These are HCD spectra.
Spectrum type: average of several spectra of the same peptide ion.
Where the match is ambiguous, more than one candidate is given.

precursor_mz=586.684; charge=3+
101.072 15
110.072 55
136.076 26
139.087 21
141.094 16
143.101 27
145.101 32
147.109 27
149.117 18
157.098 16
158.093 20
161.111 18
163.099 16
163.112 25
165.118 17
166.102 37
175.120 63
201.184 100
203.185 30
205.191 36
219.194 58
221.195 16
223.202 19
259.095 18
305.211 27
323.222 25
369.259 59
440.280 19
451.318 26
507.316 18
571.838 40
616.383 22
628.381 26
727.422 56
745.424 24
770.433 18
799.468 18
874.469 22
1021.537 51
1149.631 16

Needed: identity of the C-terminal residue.
R, that is, arginine.

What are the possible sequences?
{"(itraq8)-K(itraq8)FEELVQTR": "99%"}

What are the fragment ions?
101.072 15 immonium Q
110.072 55 unassigned
136.076 26 unassigned
139.087 21 unassigned
141.094 16 unassigned
143.101 27 unassigned
145.101 32 unassigned
147.109 27 unassigned
149.117 18 unassigned
157.098 16 unassigned
158.093 20 y_1-NH3
161.111 18 unassigned
163.099 16 unassigned
163.112 25 unassigned
165.118 17 unassigned
166.102 37 unassigned
175.120 63 y_1
201.184 100 unassigned
203.185 30 unassigned
205.191 36 unassigned
219.194 58 unassigned
221.195 16 unassigned
223.202 19 unassigned
259.095 18 unassigned
305.211 27 whole tag
323.222 25 unassigned
369.259 59 b_1++
440.280 19 unassigned
451.318 26 unassigned
507.316 18 b_3++
571.838 40 b_4++
616.383 22 y_5
628.381 26 b_5++
727.422 56 y_6-H2O
745.424 24 y_6
770.433 18 unassigned
799.468 18 unassigned
874.469 22 y_7
1021.537 51 y_8
1149.631 16 unassigned

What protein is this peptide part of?
Chaperone protein DnaK (dnaK, P0A6Y8), residues 528 to 536.

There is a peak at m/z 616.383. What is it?
The peak at m/z 616.383 belongs to y_5, i.e. the last 5 residues (LVQTR), charge 1+.

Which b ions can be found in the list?
b1, b3, b4 and b5.